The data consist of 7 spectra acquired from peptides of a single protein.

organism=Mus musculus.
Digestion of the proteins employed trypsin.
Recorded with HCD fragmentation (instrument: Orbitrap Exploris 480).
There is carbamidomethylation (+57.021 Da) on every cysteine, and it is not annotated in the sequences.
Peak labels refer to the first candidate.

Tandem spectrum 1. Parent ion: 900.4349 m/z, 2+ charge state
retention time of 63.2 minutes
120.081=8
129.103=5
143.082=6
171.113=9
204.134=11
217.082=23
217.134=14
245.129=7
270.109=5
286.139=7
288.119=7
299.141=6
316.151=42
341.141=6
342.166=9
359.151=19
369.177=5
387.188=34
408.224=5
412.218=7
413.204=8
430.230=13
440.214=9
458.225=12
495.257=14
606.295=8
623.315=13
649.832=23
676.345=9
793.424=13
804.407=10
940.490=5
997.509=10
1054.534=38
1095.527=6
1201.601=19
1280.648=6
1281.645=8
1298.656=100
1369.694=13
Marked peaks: {"120.081": "imm. F", "129.103": "y1-18", "204.134": "y2", "217.082": "b2", "286.139": "int. DVA", "316.151": "b3", "369.177": "b4-18", "387.188": "b4", "408.224": "y4", "430.230": "a5", "440.214": "b5-18", "458.225": "b5", "495.257": "y5", "606.295": "y6-17", "623.315": "y6"}
Sequence: TDVAAPFGGFK[+86.0004]QSGFGK
Confidence in the match: 99%

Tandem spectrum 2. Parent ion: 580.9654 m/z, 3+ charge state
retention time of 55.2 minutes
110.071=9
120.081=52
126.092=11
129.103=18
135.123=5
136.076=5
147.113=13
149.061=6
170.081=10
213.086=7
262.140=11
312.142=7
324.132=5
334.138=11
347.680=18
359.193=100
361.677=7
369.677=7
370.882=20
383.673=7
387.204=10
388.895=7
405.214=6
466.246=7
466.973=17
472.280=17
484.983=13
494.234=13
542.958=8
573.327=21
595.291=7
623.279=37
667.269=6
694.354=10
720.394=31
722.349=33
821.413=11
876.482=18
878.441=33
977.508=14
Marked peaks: {"110.071": "imm. H", "120.081": "imm. F", "129.103": "y1-18", "147.113": "y1", "213.086": "int. PD", "262.140": "y2", "324.132": "int. EGH", "334.138": "b5(2+)", "359.193": "y3", "383.673": "b6(2+)", "405.214": "int. GVFT", "472.280": "y4", "573.327": "y5", "667.269": "b5", "720.394": "y6", "876.482": "y8"}
Sequence: K[+86.0004]EGHEVVGVFTIPDK
Confidence in the match: 99%

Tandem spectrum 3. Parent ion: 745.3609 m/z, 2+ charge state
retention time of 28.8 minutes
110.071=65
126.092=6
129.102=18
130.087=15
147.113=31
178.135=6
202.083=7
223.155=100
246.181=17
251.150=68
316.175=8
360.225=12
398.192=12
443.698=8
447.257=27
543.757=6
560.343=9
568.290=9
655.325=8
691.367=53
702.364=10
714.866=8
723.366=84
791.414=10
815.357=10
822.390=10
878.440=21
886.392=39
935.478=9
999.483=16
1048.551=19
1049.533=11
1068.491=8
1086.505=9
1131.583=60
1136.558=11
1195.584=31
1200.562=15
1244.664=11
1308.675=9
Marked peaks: {"110.071": "imm. H", "129.102": "y1-18", "130.087": "y1-17", "147.113": "y1", "202.083": "int. SN", "223.155": "a2", "246.181": "y2", "251.150": "b2", "360.225": "y3", "447.257": "y4", "560.343": "y5", "791.414": "y7", "878.440": "y8"}
Sequence: HIM[+15.9949]K[+86.0004]SCALSNVK
Confidence in the match: 99%

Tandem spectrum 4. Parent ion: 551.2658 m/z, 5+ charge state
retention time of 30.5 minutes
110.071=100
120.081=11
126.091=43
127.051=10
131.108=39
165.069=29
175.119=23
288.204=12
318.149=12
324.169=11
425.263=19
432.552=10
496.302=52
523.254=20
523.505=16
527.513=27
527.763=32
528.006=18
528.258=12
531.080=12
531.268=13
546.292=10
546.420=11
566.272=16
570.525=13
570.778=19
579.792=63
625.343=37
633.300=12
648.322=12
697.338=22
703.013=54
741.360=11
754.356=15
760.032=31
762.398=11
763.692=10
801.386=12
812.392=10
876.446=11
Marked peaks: {"110.071": "imm. H", "175.119": "y1", "288.204": "y2", "425.263": "y3", "432.552": "y11(3+)", "496.302": "y4", "579.792": "y10(2+)", "625.343": "y5", "648.322": "y11(2+)", "703.013": "y18(3+)", "760.032": "y20(3+)", "762.398": "y6", "876.446": "y7"}
Sequence: M[+15.9949]K[+86.0004]IGNPLDRDTNHGPQNHEAHLR
Confidence in the match: 99%

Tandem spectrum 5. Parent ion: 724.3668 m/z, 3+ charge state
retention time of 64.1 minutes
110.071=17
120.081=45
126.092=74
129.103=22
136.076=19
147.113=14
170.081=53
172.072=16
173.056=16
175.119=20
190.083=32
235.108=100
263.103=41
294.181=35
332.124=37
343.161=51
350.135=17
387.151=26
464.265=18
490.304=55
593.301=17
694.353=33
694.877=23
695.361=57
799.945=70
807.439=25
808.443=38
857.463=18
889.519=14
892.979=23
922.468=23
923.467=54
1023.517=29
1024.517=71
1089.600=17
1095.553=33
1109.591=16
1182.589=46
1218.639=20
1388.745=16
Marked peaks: {"120.081": "imm. F", "129.103": "y1-18", "147.113": "y1", "173.056": "b2", "294.181": "y2", "343.161": "int. GK[+86.0004]A", "387.151": "b3", "490.304": "y4", "694.877": "y13(2+)", "799.945": "y15(2+)", "857.463": "y16(2+)", "889.519": "y8", "892.979": "y17(2+)", "1089.600": "y10", "1218.639": "y11", "1388.745": "y13"}
Sequence: DGK[+86.0004]ADPLGLEAEKDGVPVFK
Confidence in the match: 99%

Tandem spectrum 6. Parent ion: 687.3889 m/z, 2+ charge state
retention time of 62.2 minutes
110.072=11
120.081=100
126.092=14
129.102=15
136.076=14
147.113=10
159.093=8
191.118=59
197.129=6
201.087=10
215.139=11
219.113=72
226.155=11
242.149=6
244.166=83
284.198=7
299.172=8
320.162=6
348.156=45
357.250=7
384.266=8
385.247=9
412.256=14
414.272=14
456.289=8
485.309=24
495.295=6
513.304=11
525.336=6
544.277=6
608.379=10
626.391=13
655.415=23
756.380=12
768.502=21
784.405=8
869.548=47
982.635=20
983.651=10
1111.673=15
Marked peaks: {"120.081": "imm. F", "129.102": "y1-18", "147.113": "y1", "191.118": "a2", "197.129": "int. LT-18", "201.087": "int. AE", "215.139": "int. LT", "219.113": "b2", "226.155": "y2-18", "242.149": "int. AGI", "244.166": "y2", "320.162": "a3", "348.156": "b3", "357.250": "y3", "414.272": "y4", "485.309": "y5", "544.277": "b5-18"}
Sequence: FAELTLK[+86.0004]AGIPK
Confidence in the match: 99%

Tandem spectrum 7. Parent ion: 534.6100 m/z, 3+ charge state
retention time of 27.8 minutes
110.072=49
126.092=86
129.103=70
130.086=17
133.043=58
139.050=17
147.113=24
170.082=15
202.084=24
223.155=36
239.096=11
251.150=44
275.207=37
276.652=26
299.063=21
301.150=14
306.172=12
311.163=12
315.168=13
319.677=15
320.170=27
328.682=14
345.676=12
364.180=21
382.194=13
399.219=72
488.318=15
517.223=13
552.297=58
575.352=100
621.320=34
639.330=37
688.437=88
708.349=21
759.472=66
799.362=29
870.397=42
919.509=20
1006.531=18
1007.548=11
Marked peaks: {"110.072": "imm. H", "129.103": "y1-18", "130.086": "y1-17", "133.043": "imm. C(cam)", "147.113": "y1", "202.084": "int. SN", "223.155": "a2", "251.150": "b2", "275.207": "y2", "301.150": "int. SNV", "315.168": "int. LSN", "364.180": "b3-18", "382.194": "b3", "488.318": "y4", "575.352": "y5", "688.437": "y6", "759.472": "y7", "919.509": "y8", "1006.531": "y9"}
Sequence: HIMK[+86.0004]SCALSNVKK
Confidence in the match: 99%

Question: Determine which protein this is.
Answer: Cytosolic 10-formyltetrahydrofolate dehydrogenase (Aldh1l1, Q8R0Y6).

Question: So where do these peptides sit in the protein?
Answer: KEGHEVVGVFTIPDK (21-35), DGKADPLGLEAEKDGVPVFK (36-55), FAELTLKAGIPK (609-620), HIMKSCALSNVK (657-668), HIMKSCALSNVKK (657-669), MKIGNPLDRDTNHGPQNHEAHLR (734-756), TDVAAPFGGFKQSGFGK (866-882).

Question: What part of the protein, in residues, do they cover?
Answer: The covered part amounts to 100 of 902 residues (11%).